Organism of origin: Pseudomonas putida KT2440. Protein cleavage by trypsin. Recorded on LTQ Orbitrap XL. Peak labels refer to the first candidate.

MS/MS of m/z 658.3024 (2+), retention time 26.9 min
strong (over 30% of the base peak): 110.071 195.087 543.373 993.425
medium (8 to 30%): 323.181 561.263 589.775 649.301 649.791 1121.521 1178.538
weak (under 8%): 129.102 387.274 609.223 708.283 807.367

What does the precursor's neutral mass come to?
1314.590 Da [(m/z − 1.00728) × 2].

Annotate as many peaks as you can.
m/z 110.071: Imm-H
m/z 195.087: b2
m/z 993.425: y8
m/z 589.775: y10++
m/z 1121.521: y9
m/z 649.791: precursor-NH3++
m/z 1178.538: y10
m/z 649.301: precursor-H2O++
m/z 561.263: y9++
m/z 323.181: b3
m/z 807.367: y6
m/z 609.223: y4

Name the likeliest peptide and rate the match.
1. HGKGEVVC[+57.0215]C[+57.0215]NR | 0.99

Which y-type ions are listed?
y4, y6, y8, y9 and y10.